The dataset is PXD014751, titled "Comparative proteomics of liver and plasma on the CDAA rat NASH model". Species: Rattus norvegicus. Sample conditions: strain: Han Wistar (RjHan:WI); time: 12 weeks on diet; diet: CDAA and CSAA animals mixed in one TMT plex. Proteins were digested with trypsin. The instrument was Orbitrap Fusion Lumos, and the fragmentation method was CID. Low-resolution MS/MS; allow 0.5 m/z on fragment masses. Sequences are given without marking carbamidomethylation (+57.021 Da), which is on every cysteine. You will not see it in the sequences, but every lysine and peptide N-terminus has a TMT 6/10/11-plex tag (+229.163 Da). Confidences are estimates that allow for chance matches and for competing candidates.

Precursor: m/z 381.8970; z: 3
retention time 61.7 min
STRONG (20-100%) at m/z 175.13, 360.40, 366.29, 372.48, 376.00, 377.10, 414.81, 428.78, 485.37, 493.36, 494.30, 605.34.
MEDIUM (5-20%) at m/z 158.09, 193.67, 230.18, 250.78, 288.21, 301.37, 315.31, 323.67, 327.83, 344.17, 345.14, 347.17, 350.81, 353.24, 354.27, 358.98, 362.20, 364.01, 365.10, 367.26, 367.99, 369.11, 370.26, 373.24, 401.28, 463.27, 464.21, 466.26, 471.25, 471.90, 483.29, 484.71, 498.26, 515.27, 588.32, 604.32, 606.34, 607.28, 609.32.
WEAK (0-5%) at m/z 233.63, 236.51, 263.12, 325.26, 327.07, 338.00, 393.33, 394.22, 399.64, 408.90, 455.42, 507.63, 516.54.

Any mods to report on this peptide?
None.

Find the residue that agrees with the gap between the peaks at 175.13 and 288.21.
With a residue mass of 113.08, leucine or isoleucine (L/I) matches the gap of 113.08.

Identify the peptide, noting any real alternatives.
1. RNENLLR 0.98

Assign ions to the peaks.
mz,ion
175.13,y1
288.21,y2
315.31,b3++
372.48,b4++
376.00,precursor-H2O+++
401.28,y3
428.78,b5++
483.29,b2-NH3
485.37,b6++
515.27,y4

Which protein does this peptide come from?
Protein S100-A9 (S100a9, P50116), residues 55 to 61.

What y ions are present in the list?
y1, y2, y3 and y4.

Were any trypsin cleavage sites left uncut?
Yes: after R1 (1 in all).